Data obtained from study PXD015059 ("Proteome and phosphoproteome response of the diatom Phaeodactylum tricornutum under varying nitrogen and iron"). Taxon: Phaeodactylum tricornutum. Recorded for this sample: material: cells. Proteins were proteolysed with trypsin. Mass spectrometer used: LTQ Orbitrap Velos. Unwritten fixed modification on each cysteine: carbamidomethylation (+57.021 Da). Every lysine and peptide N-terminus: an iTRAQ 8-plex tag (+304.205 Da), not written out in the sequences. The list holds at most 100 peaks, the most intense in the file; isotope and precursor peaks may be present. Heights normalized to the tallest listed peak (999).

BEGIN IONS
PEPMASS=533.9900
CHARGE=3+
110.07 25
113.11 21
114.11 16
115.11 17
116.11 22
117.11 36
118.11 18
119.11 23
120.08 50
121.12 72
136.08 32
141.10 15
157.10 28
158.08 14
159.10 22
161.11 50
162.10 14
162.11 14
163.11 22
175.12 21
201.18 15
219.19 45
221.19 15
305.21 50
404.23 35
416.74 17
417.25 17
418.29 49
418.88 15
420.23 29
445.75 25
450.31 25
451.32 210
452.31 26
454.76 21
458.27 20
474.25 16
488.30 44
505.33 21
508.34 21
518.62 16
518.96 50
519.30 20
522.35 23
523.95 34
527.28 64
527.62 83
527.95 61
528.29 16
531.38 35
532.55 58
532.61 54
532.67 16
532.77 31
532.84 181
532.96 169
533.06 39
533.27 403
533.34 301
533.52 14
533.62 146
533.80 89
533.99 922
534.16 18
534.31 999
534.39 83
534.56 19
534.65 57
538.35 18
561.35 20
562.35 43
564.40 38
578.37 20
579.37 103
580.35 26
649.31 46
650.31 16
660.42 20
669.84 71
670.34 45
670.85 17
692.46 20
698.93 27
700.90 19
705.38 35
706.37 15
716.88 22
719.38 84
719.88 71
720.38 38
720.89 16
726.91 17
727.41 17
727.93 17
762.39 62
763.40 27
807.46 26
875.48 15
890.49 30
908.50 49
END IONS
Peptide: LIEM[+15.9949]TIQK 99%
PTMs: oxidation on M4
Calculated mass: 1598.9527 Da
Intensity explained: 27%
Cleavages seen: 7 of 7
Source protein: Ketoreductase domain-containing protein (PHATRDRAFT_16295, B7GCC1)
Observed mass: 1598.948 Da
Order not fixed by the main ion series: none
Fragment annotation: [(533.99, "precursor 3+"), (451.32, "y1"), (579.37, "y2"), (121.12, "tag reporter"), (418.29, "b1"), (908.50, "b5"), (562.35, "y2-NH3"), (117.11, "tag reporter"), (531.38, "b2"), (890.49, "b5-H2O"), (807.46, "b4"), (119.11, "tag reporter"), (116.11, "tag reporter"), (113.11, "tag reporter"), (692.46, "y3"), (660.42, "b3"), (118.11, "tag reporter"), (115.11, "tag reporter"), (114.11, "tag reporter")]